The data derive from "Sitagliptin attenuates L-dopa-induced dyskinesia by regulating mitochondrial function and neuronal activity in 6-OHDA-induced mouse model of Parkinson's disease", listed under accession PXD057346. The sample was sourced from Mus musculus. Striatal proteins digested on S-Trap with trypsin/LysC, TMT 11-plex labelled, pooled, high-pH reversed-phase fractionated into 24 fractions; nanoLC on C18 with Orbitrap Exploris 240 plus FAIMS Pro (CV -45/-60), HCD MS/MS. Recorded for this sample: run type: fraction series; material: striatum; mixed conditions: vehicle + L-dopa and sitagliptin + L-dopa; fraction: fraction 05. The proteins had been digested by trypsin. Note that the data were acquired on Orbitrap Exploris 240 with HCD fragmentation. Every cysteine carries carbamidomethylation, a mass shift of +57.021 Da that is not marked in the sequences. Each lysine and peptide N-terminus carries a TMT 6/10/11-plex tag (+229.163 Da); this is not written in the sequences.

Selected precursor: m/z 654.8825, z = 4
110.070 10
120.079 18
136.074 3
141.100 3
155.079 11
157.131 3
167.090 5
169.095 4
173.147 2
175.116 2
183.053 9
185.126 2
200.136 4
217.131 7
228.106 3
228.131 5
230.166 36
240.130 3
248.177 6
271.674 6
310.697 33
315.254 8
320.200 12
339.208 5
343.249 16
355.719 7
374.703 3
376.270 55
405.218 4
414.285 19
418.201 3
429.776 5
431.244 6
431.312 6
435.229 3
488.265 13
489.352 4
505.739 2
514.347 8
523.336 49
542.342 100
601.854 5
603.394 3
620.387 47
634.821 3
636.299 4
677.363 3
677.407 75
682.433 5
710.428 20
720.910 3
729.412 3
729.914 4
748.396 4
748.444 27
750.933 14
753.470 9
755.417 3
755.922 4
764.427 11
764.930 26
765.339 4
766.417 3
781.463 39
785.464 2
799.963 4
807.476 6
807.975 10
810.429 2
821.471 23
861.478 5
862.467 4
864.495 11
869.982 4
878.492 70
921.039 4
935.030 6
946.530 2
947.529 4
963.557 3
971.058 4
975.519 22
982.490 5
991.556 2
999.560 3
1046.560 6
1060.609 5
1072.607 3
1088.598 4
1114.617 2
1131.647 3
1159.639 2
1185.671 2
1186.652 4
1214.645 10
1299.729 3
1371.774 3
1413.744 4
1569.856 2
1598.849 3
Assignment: IAQPAAPPARPASALNLAGPFK 99%
Molecular formula: C115[13C]8H200N30[15N]2O30; Calculated monoisotopic mass: 2615.5317 Da; Explained intensity: 70%; Cleavages seen: 15 of 21; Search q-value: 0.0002; Organism: Mus musculus; Observed mass: 2615.501 Da
Interpreted peaks: 120.079 imm(F); 141.100 internal PA-CO; 155.079 internal GP; 157.131 internal AL-CO; 169.095 internal PA; 185.126 internal AL; 200.136 internal LN-CO; 228.131 internal LN; 230.166 whole tag; 240.130 internal PAA; 310.697 y3^2+; 315.254 a1; 339.208 y4^2+; 343.249 b1; 376.270 y1; 414.285 b2; 514.347 a3; 523.336 y2; 542.342 b3; 601.854 b10^2+; 620.387 y3; 677.407 y4; 682.433 a5; 710.428 b5; 729.412 b13^2+; 729.914 b13^2+ M+1; 748.444 y5; 753.470 a6; 755.922 b14-H2O^2+; 764.930 b14^2+; 781.463 b6; 821.471 b15^2+; 869.982 b16-NH3^2+; 878.492 b16^2+; 935.030 b17^2+; 1185.671 b10-NH3